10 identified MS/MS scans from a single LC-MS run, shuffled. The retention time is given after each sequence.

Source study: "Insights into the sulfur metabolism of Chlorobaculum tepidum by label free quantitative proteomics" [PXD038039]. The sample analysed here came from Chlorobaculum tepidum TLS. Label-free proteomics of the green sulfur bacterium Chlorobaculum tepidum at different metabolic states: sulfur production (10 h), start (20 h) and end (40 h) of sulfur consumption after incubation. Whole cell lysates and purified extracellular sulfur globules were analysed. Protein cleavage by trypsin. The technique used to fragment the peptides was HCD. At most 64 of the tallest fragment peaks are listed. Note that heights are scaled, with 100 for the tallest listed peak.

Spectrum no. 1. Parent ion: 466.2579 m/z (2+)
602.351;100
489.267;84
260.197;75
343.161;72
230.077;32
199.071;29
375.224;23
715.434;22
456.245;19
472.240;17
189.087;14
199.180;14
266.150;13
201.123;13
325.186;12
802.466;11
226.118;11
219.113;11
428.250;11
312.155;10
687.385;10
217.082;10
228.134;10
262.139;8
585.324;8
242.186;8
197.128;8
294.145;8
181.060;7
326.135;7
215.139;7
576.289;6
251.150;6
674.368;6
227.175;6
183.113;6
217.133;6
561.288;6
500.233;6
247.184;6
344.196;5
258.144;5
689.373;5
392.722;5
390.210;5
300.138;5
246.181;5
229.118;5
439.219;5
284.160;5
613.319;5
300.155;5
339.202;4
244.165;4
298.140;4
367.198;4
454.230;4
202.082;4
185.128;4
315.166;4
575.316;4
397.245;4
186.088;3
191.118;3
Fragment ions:
| m/z | ion |
|---|---|
| 602.351 | y5 |
| 489.267 | y4 |
| 260.197 | y2 |
| 343.161 | LND internal |
| 230.077 | ND internal |
| 199.071 | b2-H2O |
| 375.224 | y3 |
| 715.434 | y6 |
| 456.245 | LLND internal |
| 472.240 | y4-NH3 |
| 189.087 | a2 |
| 199.180 | LL-CO internal |
| 201.123 | SL internal |
| 802.466 | y7 |
| 428.250 | SLLN internal |
| 312.155 | b3-H2O |
| 217.082 | b2 |
| 228.134 | LN internal |
| 585.324 | y5-NH3 |
| 242.186 | y2-H2O |
| 227.175 | LL internal |
| 183.113 | SL-H2O internal |
| 229.118 | DI internal |
| 202.082 | ND-CO internal |
Best match: ESLLNDIK
How sure: near certain, 99%
RT: 94.2 min

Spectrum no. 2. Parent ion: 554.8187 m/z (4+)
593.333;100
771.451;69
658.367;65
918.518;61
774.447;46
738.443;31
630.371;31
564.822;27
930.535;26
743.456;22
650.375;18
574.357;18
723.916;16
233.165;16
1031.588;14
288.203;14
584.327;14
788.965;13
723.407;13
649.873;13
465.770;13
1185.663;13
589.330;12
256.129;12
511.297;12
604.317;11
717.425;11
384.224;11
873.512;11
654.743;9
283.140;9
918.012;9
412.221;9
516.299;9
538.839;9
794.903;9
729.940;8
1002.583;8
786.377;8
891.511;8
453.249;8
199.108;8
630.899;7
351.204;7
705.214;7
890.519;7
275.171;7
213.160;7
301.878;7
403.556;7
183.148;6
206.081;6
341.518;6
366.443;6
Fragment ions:
| m/z | ion |
|---|---|
| 593.333 | b11++ |
| 771.451 | b7 |
| 658.367 | b6 |
| 918.518 | b8 |
| 774.447 | y7 |
| 630.371 | a6 |
| 564.822 | y11++ |
| 930.535 | y9 |
| 743.456 | a7 |
| 650.375 | y13++ isotope |
| 1031.588 | b9 |
| 723.407 | y14++ |
| 649.873 | y13++ |
| 465.770 | y9++ |
| 1185.663 | b11 |
| 589.330 | y5 |
| 256.129 | GPT internal |
| 511.297 | b5 |
| 717.425 | y6 |
| 873.512 | y8 |
| 412.221 | PTGVG internal |
| 516.299 | b9++ |
| 199.108 | PT internal |
| 890.519 | a8 |
Best match: RPIGSFIFLGPTGVGKTELAR
How sure: near certain, 99%
RT: 158.5 min

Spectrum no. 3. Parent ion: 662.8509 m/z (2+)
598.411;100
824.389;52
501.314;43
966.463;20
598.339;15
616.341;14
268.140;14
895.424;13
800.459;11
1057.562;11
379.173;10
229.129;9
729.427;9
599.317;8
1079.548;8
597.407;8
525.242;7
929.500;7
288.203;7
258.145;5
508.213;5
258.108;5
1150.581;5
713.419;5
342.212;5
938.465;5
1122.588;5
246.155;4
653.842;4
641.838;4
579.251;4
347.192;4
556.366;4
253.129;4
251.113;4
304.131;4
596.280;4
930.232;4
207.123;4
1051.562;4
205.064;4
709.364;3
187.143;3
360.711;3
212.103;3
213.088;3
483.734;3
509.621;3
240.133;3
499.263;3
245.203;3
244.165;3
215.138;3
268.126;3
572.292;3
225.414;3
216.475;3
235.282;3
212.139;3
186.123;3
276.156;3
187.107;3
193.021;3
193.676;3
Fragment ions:
| m/z | ion |
|---|---|
| 824.389 | b7 |
| 501.314 | y5 |
| 966.463 | b9 |
| 616.341 | y6 |
| 268.140 | b2 |
| 895.424 | b8 |
| 800.459 | y8 |
| 1057.562 | y10 |
| 379.173 | b3-NH3 |
| 229.129 | y2-NH3 |
| 729.427 | y7 |
| 599.317 | y6-NH3 |
| 1079.548 | b10 |
| 525.242 | b4 |
| 929.500 | y9 |
| 508.213 | b4-NH3 |
| 258.108 | QE internal |
| 1150.581 | b11 |
| 342.212 | y3-NH3 |
| 938.465 | a9 |
| 1122.588 | a11 |
| 246.155 | y2 |
| 653.842 | prec-H2O++ |
| 579.251 | b5-NH3 |
| 251.113 | b2-NH3 |
| 596.280 | b5 |
| 709.364 | b6 |
| 483.734 | b9++ |
Best match: [Gln->pyro-Glu]-QRQEAIDAAIAR
How sure: near certain, 99%
RT: 79.8 min

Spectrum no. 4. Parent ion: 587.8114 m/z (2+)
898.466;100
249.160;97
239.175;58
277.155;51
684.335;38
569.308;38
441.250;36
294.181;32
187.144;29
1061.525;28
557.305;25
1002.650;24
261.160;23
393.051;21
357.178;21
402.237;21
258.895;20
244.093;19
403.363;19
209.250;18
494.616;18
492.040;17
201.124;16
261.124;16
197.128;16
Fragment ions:
| m/z | ion |
|---|---|
| 898.466 | y7 |
| 249.160 | a2 |
| 277.155 | b2 |
| 684.335 | y5 |
| 569.308 | y4 |
| 441.250 | y3 |
| 294.181 | y2 |
| 1061.525 | y8 |
| 357.178 | LDQ internal |
| 244.093 | DQ internal |
Best match: IYTLDQFFK
How sure: near certain, 99%
RT: 149.3 min

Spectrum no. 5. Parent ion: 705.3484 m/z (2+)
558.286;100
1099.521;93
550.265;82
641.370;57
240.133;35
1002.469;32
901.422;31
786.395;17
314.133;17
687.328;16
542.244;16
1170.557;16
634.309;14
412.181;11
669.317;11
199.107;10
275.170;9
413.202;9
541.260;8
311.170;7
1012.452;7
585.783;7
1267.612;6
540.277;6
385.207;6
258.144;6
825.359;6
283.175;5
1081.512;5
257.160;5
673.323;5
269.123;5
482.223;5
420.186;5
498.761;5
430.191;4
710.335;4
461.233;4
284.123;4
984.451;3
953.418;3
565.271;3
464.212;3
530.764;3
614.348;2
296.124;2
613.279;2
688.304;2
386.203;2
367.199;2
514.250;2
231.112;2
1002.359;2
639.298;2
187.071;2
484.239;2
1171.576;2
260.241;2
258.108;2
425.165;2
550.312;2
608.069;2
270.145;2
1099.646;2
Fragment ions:
| m/z | ion |
|---|---|
| 558.286 | y5 |
| 1099.521 | y10 |
| 550.265 | y10++ |
| 240.133 | b3 |
| 1002.469 | y9 |
| 901.422 | y8 |
| 786.395 | y7 |
| 314.133 | PTD internal |
| 687.328 | y6 |
| 542.244 | PTDVE internal |
| 1170.557 | y11 |
| 634.309 | y12++ |
| 412.181 | PGEQ internal |
| 669.317 | y6-H2O |
| 199.107 | PT internal |
| 275.170 | y2 |
| 413.202 | PTDV internal |
| 541.260 | y5-NH3 |
| 311.170 | b4 |
| 585.783 | y11++ |
| 1267.612 | y12 |
| 540.277 | y5-H2O |
| 258.144 | y2-NH3 |
| 283.175 | a4 |
| 1081.512 | y10-H2O |
| 257.160 | y2-H2O |
| 482.223 | PAPTD internal |
| 461.233 | y4 |
| 284.123 | EPG internal |
| 984.451 | y9-H2O |
| 296.124 | PTD-H2O internal |
| 386.203 | y3-H2O |
| 367.199 | PAPT internal |
| 639.298 | PTDVEP internal |
| 187.071 | GE internal |
| 258.108 | EQ internal |
| 270.145 | APT internal |
Best match: AAPAPTDVEPGEQK
How sure: near certain, 99%
RT: 53.7 min

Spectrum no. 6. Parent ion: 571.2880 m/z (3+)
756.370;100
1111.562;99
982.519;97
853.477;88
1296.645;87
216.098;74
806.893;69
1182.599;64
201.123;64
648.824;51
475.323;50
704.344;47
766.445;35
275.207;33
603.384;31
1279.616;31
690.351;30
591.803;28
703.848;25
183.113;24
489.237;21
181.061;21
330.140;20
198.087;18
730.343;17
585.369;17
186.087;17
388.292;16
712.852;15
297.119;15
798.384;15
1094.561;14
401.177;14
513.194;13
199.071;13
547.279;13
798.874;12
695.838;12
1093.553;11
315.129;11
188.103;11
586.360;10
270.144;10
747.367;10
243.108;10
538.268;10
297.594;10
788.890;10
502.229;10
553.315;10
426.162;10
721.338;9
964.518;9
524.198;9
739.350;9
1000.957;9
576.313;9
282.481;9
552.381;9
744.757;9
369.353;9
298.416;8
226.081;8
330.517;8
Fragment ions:
| m/z | ion |
|---|---|
| 756.370 | y13++ |
| 1111.562 | y9 |
| 982.519 | y8 |
| 853.477 | y7 |
| 1296.645 | y11 |
| 216.098 | SQ internal |
| 806.893 | y14++ |
| 1182.599 | y10 |
| 201.123 | b2 |
| 648.824 | y11++ |
| 475.323 | y4 |
| 704.344 | y12-NH3++ |
| 766.445 | y6 |
| 275.207 | y2 |
| 603.384 | y5 |
| 1279.616 | y11-NH3 |
| 591.803 | y10++ |
| 703.848 | y12-H2O++ |
| 183.113 | b2-H2O |
| 330.140 | SQN internal |
| 198.087 | SQ-H2O internal |
| 585.369 | y5-H2O |
| 186.087 | NA internal |
| 388.292 | y3 |
| 712.852 | y12++ |
| 297.119 | NAE-H2O internal |
| 798.384 | y14-NH3++ |
| 1094.561 | y9-H2O isotope |
| 401.177 | SQNA internal |
| 547.279 | y9-H2O++ |
| 1093.553 | y9-H2O |
| 315.129 | NAE internal |
| 188.103 | SQ-CO internal |
| 586.360 | y5-NH3 |
| 270.144 | b3-H2O |
| 747.367 | y13-H2O++ |
| 243.108 | QN internal |
| 538.268 | y14+++ |
Best match: VTSQNAEESYQSLKK
How sure: near certain, 99%
RT: 51.6 min

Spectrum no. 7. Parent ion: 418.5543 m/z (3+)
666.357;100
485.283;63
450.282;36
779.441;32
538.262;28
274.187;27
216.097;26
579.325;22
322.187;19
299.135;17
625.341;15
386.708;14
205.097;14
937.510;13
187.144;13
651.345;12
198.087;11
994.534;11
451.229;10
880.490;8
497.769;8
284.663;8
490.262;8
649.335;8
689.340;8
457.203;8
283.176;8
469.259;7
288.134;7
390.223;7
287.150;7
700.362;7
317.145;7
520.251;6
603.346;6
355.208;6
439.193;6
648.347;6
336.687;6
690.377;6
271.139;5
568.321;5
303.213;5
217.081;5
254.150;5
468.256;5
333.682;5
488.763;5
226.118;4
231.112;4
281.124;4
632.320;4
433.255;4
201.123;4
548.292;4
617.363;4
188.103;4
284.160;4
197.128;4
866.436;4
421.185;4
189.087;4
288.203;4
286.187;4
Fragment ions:
| m/z | ion |
|---|---|
| 666.357 | y5 |
| 450.282 | y3 |
| 779.441 | y6 |
| 216.097 | TGG internal |
| 579.325 | y4 |
| 299.135 | b4-H2O |
| 937.510 | y8 |
| 198.087 | TGG-H2O internal |
| 994.534 | y9 |
| 880.490 | y7 |
| 497.769 | y9++ |
| 649.335 | y5-NH3 |
| 457.203 | b6-H2O |
| 469.259 | y8++ |
| 390.223 | y6++ |
| 317.145 | b4 |
| 520.251 | SEFR internal |
| 648.347 | y5-H2O |
| 303.213 | y2 |
| 217.081 | SE internal |
| 333.682 | y5++ |
| 488.763 | y9-H2O++ |
| 433.255 | y3-NH3 |
| 201.123 | LS internal |
| 548.292 | y10++ |
| 189.087 | SE-CO internal |
| 286.187 | y2-NH3 |
Best match: SATGGTLSEFRK
How sure: near certain, 99%
RT: 62.8 min

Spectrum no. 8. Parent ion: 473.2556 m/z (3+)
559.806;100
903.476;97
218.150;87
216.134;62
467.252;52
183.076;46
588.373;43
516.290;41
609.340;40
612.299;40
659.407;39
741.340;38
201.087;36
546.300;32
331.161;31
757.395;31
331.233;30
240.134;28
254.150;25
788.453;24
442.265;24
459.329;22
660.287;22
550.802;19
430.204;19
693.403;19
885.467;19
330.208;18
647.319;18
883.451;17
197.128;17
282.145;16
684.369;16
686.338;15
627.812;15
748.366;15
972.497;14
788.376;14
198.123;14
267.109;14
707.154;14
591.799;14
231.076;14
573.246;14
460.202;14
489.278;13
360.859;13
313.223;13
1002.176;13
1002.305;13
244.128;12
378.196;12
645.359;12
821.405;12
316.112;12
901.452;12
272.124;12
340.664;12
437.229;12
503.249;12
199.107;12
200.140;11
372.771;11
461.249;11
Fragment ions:
| m/z | ion |
|---|---|
| 559.806 | y10++ |
| 903.476 | y8 |
| 218.150 | y2 |
| 216.134 | SK internal |
| 467.252 | prec-H2O+++ |
| 183.076 | b2-H2O |
| 588.373 | y5 |
| 516.290 | y9++ |
| 609.340 | y11++ |
| 612.299 | b6-H2O |
| 659.407 | y6 |
| 741.340 | b7-H2O |
| 201.087 | b2 |
| 331.161 | SKD internal |
| 331.233 | y3 |
| 788.453 | y7 |
| 442.265 | AEKI internal |
| 459.329 | y4 |
| 550.802 | y10-H2O++ |
| 885.467 | y8-H2O |
| 330.208 | y6++ |
| 282.145 | b3-H2O |
| 627.812 | b12-NH3++ |
| 198.123 | SK-H2O internal |
| 591.799 | b11-H2O++ |
| 460.202 | SKDE internal |
| 313.223 | y3-H2O |
| 244.128 | KD internal |
| 316.112 | DEA internal |
| 200.140 | y2-H2O |
Best match: EAVSKDEAEKIAK
How sure: near certain, 99%
RT: 46.3 min

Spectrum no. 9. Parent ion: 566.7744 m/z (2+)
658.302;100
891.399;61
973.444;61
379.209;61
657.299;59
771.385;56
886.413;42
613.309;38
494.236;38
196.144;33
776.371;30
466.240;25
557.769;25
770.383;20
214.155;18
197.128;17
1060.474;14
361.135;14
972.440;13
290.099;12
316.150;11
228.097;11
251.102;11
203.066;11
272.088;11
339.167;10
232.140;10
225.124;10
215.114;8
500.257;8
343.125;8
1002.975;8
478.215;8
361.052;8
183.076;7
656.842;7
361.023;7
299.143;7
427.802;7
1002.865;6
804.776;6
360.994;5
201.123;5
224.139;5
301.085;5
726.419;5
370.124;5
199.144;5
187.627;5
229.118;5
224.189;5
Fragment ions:
| m/z | ion |
|---|---|
| 891.399 | y6 |
| 613.309 | y4 |
| 494.236 | y7-NH3++ |
| 776.371 | y5 |
| 466.240 | y3 |
| 557.769 | prec-H2O++ |
| 214.155 | a2 |
| 339.167 | b3-H2O |
| 225.124 | b2-NH3 |
| 224.139 | b2-H2O |
Best match: QIDYFYQR
How sure: near certain, 99%
Further peaks fit a co-eluting peptide: ASSDLYDFGR (2+, m/z 565.76): y2 232.140, b4 361.135, y3 379.209, y5 657.299, y6 770.383, y8 972.440
RT: 87.2 min

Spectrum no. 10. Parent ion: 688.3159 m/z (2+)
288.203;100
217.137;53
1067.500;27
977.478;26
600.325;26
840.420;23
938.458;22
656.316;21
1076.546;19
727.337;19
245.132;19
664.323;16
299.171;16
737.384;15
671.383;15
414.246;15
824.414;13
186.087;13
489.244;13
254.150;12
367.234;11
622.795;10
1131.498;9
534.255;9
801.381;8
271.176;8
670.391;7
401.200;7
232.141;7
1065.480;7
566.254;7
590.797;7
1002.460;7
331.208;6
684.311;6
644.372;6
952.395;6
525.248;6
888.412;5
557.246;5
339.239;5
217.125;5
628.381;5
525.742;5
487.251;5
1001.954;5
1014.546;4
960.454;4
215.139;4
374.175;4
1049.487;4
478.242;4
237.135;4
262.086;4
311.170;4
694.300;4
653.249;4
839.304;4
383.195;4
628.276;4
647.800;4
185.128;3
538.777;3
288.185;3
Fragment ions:
| m/z | ion |
|---|---|
| 217.137 | a2 |
| 1067.500 | y9-CH4SO |
| 600.325 | y5-CH4SO |
| 938.458 | y8-CH4SO |
| 656.316 | prec-CH4SO++ |
| 245.132 | b2 |
| 664.323 | y5 |
| 737.384 | y6-CH4SO |
| 414.246 | y4-CH4SO |
| 824.414 | y7-CH4SO |
| 622.795 | y10++ |
| 1131.498 | y9 |
| 534.255 | y9-CH4SO++ |
| 801.381 | y6 |
| 401.200 | y6++ |
| 232.141 | y2 |
| 566.254 | y9++ |
| 590.797 | y10-CH4SO++ |
| 1002.460 | y8 |
| 331.208 | y3 |
| 888.412 | y7 |
| 374.175 | b3 |
| 478.242 | y4 |
| 694.300 | b6-H2O |
Best match: MLENSHWM[Oxidation]VGR
How sure: near certain, 99%
Further peaks fit a co-eluting peptide: NAIVHLYNSTSR (2+, m/z 687.86): b2 186.087, b3 299.171, y6 727.337, y7 840.420, y8 977.478, y9 1076.546
RT: 81.0 min